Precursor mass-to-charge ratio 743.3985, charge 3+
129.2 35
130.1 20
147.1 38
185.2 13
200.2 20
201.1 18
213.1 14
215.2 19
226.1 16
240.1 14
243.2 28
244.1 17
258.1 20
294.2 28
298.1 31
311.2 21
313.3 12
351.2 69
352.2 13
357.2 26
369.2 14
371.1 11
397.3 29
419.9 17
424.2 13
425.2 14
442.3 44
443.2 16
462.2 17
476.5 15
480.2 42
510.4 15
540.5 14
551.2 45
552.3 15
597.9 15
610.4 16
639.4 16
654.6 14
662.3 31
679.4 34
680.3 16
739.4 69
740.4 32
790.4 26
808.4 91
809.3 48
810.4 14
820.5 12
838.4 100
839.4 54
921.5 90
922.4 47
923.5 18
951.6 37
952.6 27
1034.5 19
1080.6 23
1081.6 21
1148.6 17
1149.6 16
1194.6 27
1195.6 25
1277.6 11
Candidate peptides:
1. KALEPAEVLENLLEQAEGFK	99%
Modified residues: none
Chemical formula: C100H162N24O33
Monoisotopic mass: 2227.1736 Da
Precursor error: +0.0 ppm
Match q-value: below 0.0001
Protein: Adenylosuccinate synthetase (purA, A0QQH7)
Residues whose order the peaks leave open: K1-A2, P5-A6
Ion assignments: y1 (147.1) | y2 (294.2) | y3 (351.2) | y4 (480.2) | y5 (551.2) | y6 (679.4) | y7 (808.4) | y8 (921.5) | y9 (1034.5) | y10 (1148.6) | y11 (1277.6) | y11(2+) (639.4) | b2 (200.2) | b3 (313.3) | b4 (442.3) | b6 (610.4) | b7 (739.4) | b8 (838.4) | b8(2+) (419.9) | b9 (951.6) | b9(2+) (476.5) | b10 (1080.6) | b11 (1194.6) | b11(2+) (597.9) | b12(2+) (654.6) | y1-H2O (129.2) | y4-H2O (462.2) | y6-NH3 (662.3) | y7-H2O (790.4) | b4-H2O (424.2) | b4-NH3 (425.2) | b8-H2O (820.5) | y3+i (352.2) | b4+i (443.2) | y5+i (552.3) | y6+i (680.3) | b7+i (740.4) | y7+i (809.3) | y8+i (922.4) | b9+i (952.6) | b11+i (1195.6)

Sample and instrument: The sample originates from Mycolicibacterium smegmatis. The sample: material: whole cells; medium: Middlebrook 7H9; time: mid-exponential phase (OD600 0.8); genotype: nagA deletion mutant. The sample was digested using trypsin. Spectra from Orbitrap Fusion. Low-resolution MS/MS; allow 0.5 m/z on fragment masses.